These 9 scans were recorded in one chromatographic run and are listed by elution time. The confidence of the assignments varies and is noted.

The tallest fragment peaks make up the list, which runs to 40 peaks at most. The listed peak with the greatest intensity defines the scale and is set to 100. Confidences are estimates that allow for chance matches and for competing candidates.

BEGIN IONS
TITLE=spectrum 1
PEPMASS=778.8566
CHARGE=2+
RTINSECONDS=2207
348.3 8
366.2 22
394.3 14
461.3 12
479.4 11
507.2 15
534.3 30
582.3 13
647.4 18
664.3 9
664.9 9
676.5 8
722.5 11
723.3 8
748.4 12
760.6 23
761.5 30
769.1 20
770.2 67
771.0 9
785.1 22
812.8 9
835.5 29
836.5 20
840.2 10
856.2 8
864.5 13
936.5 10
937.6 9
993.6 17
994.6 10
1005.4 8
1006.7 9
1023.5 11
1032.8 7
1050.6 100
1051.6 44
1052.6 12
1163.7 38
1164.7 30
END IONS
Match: DN[Deamidated]YLGGTSTISDNAK
Assignment confidence: 90%
Error: -1.0 ppm
Order taken from the database: D1-Y3, S11-K15
Explained peaks: 366.2 is a3, 394.3 is b3, 479.4 is a4, 507.2 is b4, 534.3 is y5, 582.3 is y12++, 647.4 is y6, 722.5 is b7, 748.4 is y7, 770.2 is prec-H2O++, 835.5 is y8, 836.5 is y8 iso1, 936.5 is y9, 993.6 is y10, 994.6 is y10 iso1, 1023.5 is b10, 1050.6 is y11, 1051.6 is y11 iso1, 1163.7 is y12, 1164.7 is y12 iso1

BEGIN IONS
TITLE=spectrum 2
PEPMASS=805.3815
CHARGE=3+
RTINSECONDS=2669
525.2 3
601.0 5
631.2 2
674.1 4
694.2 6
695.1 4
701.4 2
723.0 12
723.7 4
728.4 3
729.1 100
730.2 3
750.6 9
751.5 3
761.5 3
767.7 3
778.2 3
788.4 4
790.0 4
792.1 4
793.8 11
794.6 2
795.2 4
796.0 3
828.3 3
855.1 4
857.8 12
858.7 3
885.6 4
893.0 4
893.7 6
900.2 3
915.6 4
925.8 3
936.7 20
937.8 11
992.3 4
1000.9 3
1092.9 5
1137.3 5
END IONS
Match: DDPSQSAN[Deamidated]VLGEAQ[Deamidated]KLNDSQAPK
Assignment confidence: 25%
Runners-up: DDPSQSAN[Deamidated]VLGEAQKLN[Deamidated]DSQAPK, probability 20%; DDPSQSANVLGEAQKLN[Deamidated]DSQ[Deamidated]APK, probability 15%; DDPSQSANVLGEAQ[Deamidated]KLN[Deamidated]DSQAPK, probability 15%
The site of the modification is ambiguous.
Explained peaks (first sequence): 525.2 is b5-H2O, 601.0 is y11++, 701.4 is b7, 723.0 is y21-H2O+++, 729.1 is y21+++, 750.6 is y14++, 857.8 is y16++, 885.6 is b17++, 893.0 is y17++, 936.7 is y18++

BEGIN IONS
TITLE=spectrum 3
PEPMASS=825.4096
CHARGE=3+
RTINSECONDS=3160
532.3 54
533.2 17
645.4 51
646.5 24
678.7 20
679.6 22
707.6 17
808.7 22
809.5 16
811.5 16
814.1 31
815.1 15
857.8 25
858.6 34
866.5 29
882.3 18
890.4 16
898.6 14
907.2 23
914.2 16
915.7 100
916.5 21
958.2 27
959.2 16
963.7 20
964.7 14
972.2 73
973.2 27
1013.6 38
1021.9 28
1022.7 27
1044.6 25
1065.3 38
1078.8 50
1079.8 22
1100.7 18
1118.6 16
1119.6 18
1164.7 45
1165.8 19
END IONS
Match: NGFIQSLKDDPSQS[Formyl]ANVLGEAQK
Assignment confidence: 75%
Runners-up: NGFIQSLKDDPS[Formyl]QSANVLGEAQK, probability 10%
The site of the modification is ambiguous.
Explained peaks (first sequence): 532.3 is y5, 533.2 is y5 iso1, 645.4 is y6, 646.5 is y6 iso1, 858.6 is y8, 915.7 is b17++, 958.2 is y18++, 972.2 is b18++, 1044.6 is y10, 1065.3 is b20++, 1078.8 is y20++, 1100.7 is b21++ or b10-H2O, 1118.6 is b10, 1164.7 is b22++

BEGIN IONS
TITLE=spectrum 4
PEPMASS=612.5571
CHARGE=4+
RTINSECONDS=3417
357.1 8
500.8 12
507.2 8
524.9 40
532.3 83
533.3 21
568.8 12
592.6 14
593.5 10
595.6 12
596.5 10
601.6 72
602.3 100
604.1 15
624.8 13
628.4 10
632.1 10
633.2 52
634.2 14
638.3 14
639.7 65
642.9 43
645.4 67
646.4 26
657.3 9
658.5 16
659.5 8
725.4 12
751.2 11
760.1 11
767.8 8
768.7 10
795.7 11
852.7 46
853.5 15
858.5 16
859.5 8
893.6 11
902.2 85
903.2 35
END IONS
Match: N[Deamidated]GFIQSLKDDPSQSANVLGEAQK
Assignment confidence: 45%
Runners-up: NGFIQSLKDDPSQ[Deamidated]SANVLGEAQK, probability 5%; NGFIQ[Deamidated]SLKDDPSQSANVLGEAQK, probability 5%
The site of the modification is ambiguous.
Explained peaks (first sequence): 532.3 is y5, 533.3 is y5 iso1, 628.4 is y6-NH3, 645.4 is y6, 646.4 is y6 iso1, 760.1 is b14++, 795.7 is b15++, 852.7 is b16++, 858.5 is y8, 859.5 is y8 iso1, 902.2 is b17++

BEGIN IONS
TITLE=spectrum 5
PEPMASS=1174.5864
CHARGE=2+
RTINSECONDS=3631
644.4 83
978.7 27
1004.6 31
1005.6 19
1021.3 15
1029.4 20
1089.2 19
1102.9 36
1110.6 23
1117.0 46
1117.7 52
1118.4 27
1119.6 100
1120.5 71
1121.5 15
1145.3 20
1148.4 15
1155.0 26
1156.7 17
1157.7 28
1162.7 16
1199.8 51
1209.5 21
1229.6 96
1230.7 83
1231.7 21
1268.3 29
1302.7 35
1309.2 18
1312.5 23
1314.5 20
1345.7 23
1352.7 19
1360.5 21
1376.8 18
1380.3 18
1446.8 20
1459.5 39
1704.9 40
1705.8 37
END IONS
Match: N[Deamidated]GFIQSLKDDPSQSAN[Deamidated]LLAEAK
Assignment confidence: 50%
Runners-up: NGFIQ[Deamidated]SLKDDPSQSAN[Deamidated]LLAEAK, probability 5%
The site of the modification is ambiguous.
Explained peaks (first sequence): 644.4 is y6, 1004.6 is b9, 1005.6 is b9 iso1, 1117.0 is y21++, 1119.6 is b10, 1120.5 is b10 iso1, 1229.6 is y12, 1230.7 is y12 iso1, 1704.9 is b16, 1705.8 is b16 iso1

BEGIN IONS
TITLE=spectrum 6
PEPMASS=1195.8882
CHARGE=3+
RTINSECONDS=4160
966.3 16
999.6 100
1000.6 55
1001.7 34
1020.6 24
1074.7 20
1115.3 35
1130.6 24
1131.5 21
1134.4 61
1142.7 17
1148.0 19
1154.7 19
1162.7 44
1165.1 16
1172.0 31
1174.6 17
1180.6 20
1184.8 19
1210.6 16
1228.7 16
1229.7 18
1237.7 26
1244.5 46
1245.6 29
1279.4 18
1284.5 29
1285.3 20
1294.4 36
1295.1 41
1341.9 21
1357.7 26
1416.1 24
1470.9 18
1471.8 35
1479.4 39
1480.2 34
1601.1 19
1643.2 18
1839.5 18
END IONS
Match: ADAQQN[Deamidated]KFN[Deamidated]KDQQSAFYEILNMPNLNEEQR
Assignment confidence: 10%
Runners-up: ADAQQNKFN[Deamidated]KDQQ[Deamidated]SAFYEILNMPNLNEEQR, probability 10%; ADAQQN[Deamidated]KFNKDQQ[Deamidated]SAFYEILNMPNLNEEQR, probability 10%; ADAQQNKFN[Deamidated]KDQ[Deamidated]QSAFYEILNMPNLNEEQR, probability 10%
The site of the modification is ambiguous.
Explained peaks (first sequence): 999.6 is y8, 1000.6 is y8 iso1, 1115.3 is b19++, 1130.6 is y9, 1131.5 is y9 iso1, 1162.7 is y19++, 1172.0 is b20++, 1228.7 is b21++, 1244.5 is y10, 1245.6 is y10 iso1, 1284.5 is y21++, 1294.4 is b22++, 1341.9 is y22++, 1357.7 is y11, 1470.9 is y12, 1479.4 is y24++, 1601.1 is y26++

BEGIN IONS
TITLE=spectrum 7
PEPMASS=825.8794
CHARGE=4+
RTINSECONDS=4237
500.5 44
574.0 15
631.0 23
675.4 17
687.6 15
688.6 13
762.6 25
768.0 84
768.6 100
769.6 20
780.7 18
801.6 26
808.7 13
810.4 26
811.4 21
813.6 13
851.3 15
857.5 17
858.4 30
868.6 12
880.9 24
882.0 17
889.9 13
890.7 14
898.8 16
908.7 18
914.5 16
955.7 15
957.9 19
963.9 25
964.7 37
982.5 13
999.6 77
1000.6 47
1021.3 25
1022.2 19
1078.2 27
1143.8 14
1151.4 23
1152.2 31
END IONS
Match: ADN[Deamidated]NFNKEQQNAFYEILNM[Oxidation]PNLNEEQR
Assignment confidence: 15%
Runners-up: ADNN[Deamidated]FNKEQQNAFYEILNM[Oxidation]PNLNEEQR, probability 15%; ADNNFN[Deamidated]KEQQNAFYEILNM[Oxidation]PNLNEEQR, probability 15%; ADNNFNKEQQN[Deamidated]AFYEILNM[Oxidation]PNLNEEQR, probability 15%
The site of the modification is ambiguous.
Explained peaks (first sequence): 500.5 is y8++, 574.0 is y9++, 631.0 is y10++, 675.4 is y5, 808.7 is y13++, 889.9 is y14++, 964.7 is b16++, 982.5 is y8-NH3, 999.6 is y8, 1000.6 is y8 iso1, 1021.3 is b17++, 1078.2 is b18++, 1151.4 is b19++

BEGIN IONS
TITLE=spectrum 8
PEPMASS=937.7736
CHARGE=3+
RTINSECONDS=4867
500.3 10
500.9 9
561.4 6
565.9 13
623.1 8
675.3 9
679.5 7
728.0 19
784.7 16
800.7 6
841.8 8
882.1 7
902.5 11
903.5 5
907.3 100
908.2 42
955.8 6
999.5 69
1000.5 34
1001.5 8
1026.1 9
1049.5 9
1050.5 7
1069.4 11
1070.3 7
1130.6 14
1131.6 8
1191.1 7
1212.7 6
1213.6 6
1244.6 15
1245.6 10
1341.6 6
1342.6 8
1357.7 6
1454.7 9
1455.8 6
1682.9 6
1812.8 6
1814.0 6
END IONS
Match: FN[Ammonia-loss]KDQQSAFYEILNMPNLNEEQR
Assignment confidence: 30%
Runners-up: FNKDQ[Ammonia-loss]QSAFYEILNMPNLNEEQR, probability 20%; FNKDQQ[Ammonia-loss]SAFYEILNMPNLNEEQR, probability 20%
The site of the modification is ambiguous.
Explained peaks (first sequence): 500.3 is y8++, 561.4 is y4, 565.9 is y9++, 623.1 is y10++, 675.3 is y5, 679.5 is y11++, 728.0 is b12++, 784.7 is b13++, 800.7 is y13++, 841.8 is b14++, 882.1 is y14++, 902.5 is y7 or b8, 907.3 is b15++, 999.5 is y8, 1000.5 is y8 iso1, 1049.5 is b9, 1050.5 is b9 iso1, 1069.4 is b18++, 1130.6 is y9, 1131.6 is y9 iso1, 1212.7 is b10, 1213.6 is b10 iso1, 1244.6 is y10, 1245.6 is y10 iso1, 1341.6 is b11, 1357.7 is y11, 1454.7 is b12, 1455.8 is b12 iso1, 1812.8 is b15, 1814.0 is b15 iso1

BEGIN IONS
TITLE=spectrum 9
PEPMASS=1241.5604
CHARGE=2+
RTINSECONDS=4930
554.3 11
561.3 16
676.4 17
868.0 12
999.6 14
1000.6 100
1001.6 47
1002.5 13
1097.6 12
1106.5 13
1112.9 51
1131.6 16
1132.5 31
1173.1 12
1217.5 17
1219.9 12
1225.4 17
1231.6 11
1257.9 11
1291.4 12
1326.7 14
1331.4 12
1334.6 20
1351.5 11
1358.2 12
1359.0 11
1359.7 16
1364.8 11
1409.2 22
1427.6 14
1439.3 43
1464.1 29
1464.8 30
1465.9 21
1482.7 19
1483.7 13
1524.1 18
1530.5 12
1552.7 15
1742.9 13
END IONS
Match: EQQN[Deamidated]AFYEILNMPNLN[Deamidated]EEQR
Assignment confidence: 30%
Runners-up: EQQNAFYEILN[Deamidated]MPNLN[Deamidated]EEQR, probability 20%; EQQ[Deamidated]NAFYEILNMPNLN[Deamidated]EEQR, probability 10%; EQ[Deamidated]QNAFYEILNMPNLN[Deamidated]EEQR, probability 10%
The site of the modification is ambiguous.
Explained peaks (first sequence): 554.3 is b5-H2O, 561.3 is y4, 676.4 is y5, 1000.6 is y8, 1001.6 is y8 iso1, 1106.5 is b9-H2O, 1112.9 is y18++, 1131.6 is y9, 1334.6 is b11-NH3, 1464.8 is b12-H2O, 1465.9 is b12-H2O iso1, 1482.7 is b12, 1483.7 is b12 iso1

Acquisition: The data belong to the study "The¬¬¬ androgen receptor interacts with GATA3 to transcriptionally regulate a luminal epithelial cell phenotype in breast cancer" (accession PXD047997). Origin (species): Homo sapiens. Recorded for this sample: material: breast cancer cell line chromatin; extract: chromatin immunoprecipitation (RIME). Enzyme used for proteolysis: trypsin. Spectra were recorded on LTQ Orbitrap Velos using CID fragmentation. Expect fragment mass errors of up to 0.5 m/z.